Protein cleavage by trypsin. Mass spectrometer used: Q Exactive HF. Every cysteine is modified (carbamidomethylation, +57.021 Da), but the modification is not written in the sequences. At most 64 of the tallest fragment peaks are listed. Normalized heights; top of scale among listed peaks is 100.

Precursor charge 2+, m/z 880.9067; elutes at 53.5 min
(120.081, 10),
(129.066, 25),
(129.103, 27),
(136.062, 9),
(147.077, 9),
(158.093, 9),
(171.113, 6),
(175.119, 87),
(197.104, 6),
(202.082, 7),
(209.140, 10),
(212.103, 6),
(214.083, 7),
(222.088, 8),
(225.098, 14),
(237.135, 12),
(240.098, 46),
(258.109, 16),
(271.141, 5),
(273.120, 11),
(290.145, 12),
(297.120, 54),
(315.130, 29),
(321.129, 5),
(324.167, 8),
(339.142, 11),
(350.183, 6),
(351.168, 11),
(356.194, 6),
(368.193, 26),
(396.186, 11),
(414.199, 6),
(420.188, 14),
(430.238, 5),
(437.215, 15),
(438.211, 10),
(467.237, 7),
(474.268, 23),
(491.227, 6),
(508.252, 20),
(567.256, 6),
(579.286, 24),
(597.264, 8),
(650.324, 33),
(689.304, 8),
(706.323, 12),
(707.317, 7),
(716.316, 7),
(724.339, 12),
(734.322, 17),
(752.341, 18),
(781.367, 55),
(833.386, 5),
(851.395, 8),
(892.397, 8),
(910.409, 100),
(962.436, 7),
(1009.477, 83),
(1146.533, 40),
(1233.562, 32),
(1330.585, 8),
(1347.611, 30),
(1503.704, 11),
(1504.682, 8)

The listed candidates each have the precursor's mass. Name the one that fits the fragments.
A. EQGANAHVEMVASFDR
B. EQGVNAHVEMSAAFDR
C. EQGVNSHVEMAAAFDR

Answer: C, EQGVNSHVEMAAAFDR. Tally of matched b and y ions: 7 for A, 12 for B and 18 for C.

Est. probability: 0.99
Fragment ions: 175.119 [y1] | 290.145 [y2] | 437.215 [y3] | 508.252 [y4] | 579.286 [y5] | 650.324 [y6] | 781.367 [y7] | 910.409 [y8] | 1009.477 [y9] | 1146.533 [y10] | 1233.562 [y11] | 1347.611 [y12] | 1503.704 [y14] | 258.109 [b2] | 315.130 [b3] | 414.199 [b4] | 752.341 [b7] | 851.395 [b8] | 158.093 [y1-NH3] | 273.120 [y2-NH3] | 420.188 [y3-NH3] | 491.227 [y4-NH3] | 892.397 [y8-H2O] | 1330.585 [y12-NH3] | 240.098 [b2-H2O] | 297.120 [b3-H2O] | 396.186 [b4-H2O] | 597.264 [b6-H2O] | 734.322 [b7-H2O] | 833.386 [b8-H2O] | 962.436 [b9-H2O] | 724.339 [a7] | 197.104 [int SH-CO] | 202.082 [int NS] | 209.140 [int HV-CO] | 225.098 [int SH] | 237.135 [int HV] | 271.141 [int GVN] | 321.129 [int NSH-H2O] | 324.167 [int SHV] | 339.142 [int NSH] | 438.211 [int VNSH] | 120.081 [immonium F]